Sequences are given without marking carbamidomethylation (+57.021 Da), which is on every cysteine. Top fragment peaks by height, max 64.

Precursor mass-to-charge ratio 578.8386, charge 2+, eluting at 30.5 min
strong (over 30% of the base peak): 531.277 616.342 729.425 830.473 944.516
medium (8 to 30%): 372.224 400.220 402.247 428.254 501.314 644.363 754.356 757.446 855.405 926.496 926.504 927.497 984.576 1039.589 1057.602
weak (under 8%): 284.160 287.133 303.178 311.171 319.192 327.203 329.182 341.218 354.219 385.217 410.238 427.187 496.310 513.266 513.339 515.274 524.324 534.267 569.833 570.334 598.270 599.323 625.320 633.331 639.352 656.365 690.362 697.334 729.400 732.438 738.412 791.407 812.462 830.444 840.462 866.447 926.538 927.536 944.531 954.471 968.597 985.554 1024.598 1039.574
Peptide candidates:
#1 VLNTLDVVQR: 0.99
Modifications: none; Calculated monoisotopic mass: 1155.6612 Da; Precursor mass error: +1.3 ppm; Backbone bonds with an ion: 8 of 9; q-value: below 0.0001; Protein: Accessory factor UbiK family protein (BruAb1_1516, Q57BZ0); Taxon: Brucella abortus; Stretches of unproven order: Q9-R10
Assigned peaks:
303.178 y2
402.247 y3
501.314 y4
616.342 y5
729.425 y6
830.473 y7
944.516 y8
1057.602 y9
327.203 b3
428.254 b4
656.365 b6
385.217 y3-NH3
812.462 y7-H2O
926.504 y8-H2O
927.497 y8-NH3
1039.589 y9-H2O
410.238 b4-H2O
569.833 prec-H2O++
311.171 int. LNT-H2O
329.182 int. LNT
570.334 prec-H2O++ isotope

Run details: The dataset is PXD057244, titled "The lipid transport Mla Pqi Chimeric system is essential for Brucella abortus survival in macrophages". Sample from Brucella abortus. Sample conditions: material: cell lysate; extract: Strep-tag affinity pull-down of MpcA (MagStrep XT beads). Proteolysis was carried out with trypsin. Analysis was carried out on timsTOF Pro.